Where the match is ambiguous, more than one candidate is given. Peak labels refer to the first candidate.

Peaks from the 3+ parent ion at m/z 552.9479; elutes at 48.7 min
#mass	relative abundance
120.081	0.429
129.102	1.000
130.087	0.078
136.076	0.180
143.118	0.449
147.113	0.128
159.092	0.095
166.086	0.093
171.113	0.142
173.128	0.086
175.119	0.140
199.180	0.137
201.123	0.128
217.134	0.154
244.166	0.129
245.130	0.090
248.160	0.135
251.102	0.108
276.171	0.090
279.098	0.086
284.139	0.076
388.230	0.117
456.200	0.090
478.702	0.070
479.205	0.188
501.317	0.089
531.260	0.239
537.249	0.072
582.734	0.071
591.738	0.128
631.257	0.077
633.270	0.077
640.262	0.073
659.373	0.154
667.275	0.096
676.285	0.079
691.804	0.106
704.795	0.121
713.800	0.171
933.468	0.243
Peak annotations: 147.113 y1; 248.160 y2; 537.249 y5; 933.468 y8; 171.113 b2; 129.102 y1-H2O; 130.087 y1-NH3; 143.118 a2; 120.081 imm F; 136.076 imm Y; 159.092 imm W
Best hit: GLDYFKPWLSSDTK, 90%
Formula: C78H113N17O23
Theoretical neutral mass: 1655.8195 Da
Mass error: +1.4 ppm
Matched intensity: 47%
Source protein: Cytoplasmic dynein 2 heavy chain 1 (DYNC2H1, Q8NCM8)
Residues: 2271-2284
Protein's organism: Homo sapiens
Order not shown by the fragments: G1-L2, D3-K6, P7-L9, S10-D12

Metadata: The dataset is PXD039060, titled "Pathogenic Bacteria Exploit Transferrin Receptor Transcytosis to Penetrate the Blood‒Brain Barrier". The sample is from Homo sapiens. Conditions of this sample: strain: HBMEC (human brain microvascular endothelial cells). The proteins had been digested by trypsin. Instrument: Q Exactive HF (fragmentation by HCD).